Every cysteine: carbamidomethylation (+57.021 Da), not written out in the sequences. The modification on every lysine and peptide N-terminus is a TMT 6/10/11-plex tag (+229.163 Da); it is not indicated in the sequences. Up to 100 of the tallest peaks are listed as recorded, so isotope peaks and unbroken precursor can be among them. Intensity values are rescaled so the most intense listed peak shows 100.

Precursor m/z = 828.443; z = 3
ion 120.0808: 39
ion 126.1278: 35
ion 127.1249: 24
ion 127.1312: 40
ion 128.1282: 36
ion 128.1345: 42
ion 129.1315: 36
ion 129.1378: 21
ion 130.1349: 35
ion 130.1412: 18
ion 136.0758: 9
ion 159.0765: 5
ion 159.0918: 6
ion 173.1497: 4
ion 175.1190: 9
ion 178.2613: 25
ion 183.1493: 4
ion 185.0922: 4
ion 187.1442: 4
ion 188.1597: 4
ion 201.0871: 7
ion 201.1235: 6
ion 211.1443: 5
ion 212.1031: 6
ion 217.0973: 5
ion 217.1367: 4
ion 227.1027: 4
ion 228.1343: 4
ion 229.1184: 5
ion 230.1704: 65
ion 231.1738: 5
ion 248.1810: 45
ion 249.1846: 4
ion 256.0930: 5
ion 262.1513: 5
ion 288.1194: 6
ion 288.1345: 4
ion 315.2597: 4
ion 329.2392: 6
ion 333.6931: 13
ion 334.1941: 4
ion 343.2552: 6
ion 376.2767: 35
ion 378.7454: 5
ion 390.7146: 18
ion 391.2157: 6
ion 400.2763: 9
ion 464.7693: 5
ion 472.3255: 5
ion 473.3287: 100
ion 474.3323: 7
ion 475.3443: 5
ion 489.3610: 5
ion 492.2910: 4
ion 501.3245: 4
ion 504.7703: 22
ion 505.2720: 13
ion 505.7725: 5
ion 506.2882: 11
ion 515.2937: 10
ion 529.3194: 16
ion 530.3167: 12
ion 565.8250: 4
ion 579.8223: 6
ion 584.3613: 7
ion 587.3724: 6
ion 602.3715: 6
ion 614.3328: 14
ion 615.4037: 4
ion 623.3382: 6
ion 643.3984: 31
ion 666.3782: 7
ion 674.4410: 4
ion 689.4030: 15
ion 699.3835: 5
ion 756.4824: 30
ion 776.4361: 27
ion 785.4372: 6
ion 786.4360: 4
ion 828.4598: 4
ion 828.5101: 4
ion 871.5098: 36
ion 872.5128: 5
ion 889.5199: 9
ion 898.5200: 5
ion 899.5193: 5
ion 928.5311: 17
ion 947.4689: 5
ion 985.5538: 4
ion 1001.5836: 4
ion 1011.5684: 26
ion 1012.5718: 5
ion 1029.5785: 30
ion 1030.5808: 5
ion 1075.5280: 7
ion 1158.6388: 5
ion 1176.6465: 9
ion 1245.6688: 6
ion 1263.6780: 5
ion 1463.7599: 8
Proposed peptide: VNSLLDGTFSAEMLSSEPK - near certain, 99%
Modifications: only the fixed ones | Calculated monoisotopic mass: 2482.3031 Da | Explained intensity: 67% | Bond coverage: 15 of 18 | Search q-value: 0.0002 | Protein match: tRNA (adenine(58)-N(1))-methyltransferase non-catalytic subunit TRM6 (Trmt6, G3GSC9) | Position in protein: 262-280 | Residues whose order the peaks leave open: N2-L4, A11-E12
Ion assignments: 473.3287 y(2) | 230.1704 cleaved tag | 128.1345 tag reporter | 127.1312 tag reporter | 120.0808 imm. F | 129.1315 tag reporter | 128.1282 tag reporter | 871.5098 b(6) | 126.1278 tag reporter | 130.1349 tag reporter | 376.2767 y(1) | 643.3984 b(4) | 756.4824 b(5) | 1029.5785 b(8) | 776.4361 y(5) | 1011.5684 b(8)-H2O | 127.1249 tag reporter | 129.1378 tag reporter | 130.1412 tag reporter | 928.5311 b(7) | 689.4030 y(4) | 1176.6465 b(9) | 889.5199 y(6) | 1463.7599 b(12) | 584.3613 y(3)-H2O | 474.3323 y(2) iso1 | 201.0871 int(AE) | 602.3715 y(3) | 1245.6688 b(10)-H2O | 329.2392 b(1) | 288.1194 int(SAE) | 201.1235 int(SL) | 872.5128 b(6) iso1 | 159.0765 int(GT) | 1012.5718 b(8)-H2O iso1 | 1158.6388 b(9)-H2O | 1263.6780 b(10) | 1030.5808 b(8) iso1 | 229.1184 int(LD) | 231.1738 cleaved tag iso1 | 615.4037 a(4) | 1001.5836 a(8) | 227.1027 int(EP)

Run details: Material from Cricetulus griseus was analysed. Sample details: tmt channels: CHO-K1-IgG cells, CHL-YN-IgG cells, lung tissue (triplicates); fraction: 12. The protein sample was treated with trypsin for digestion. Fragmentation by HCD; spectra measured on Orbitrap Fusion Lumos.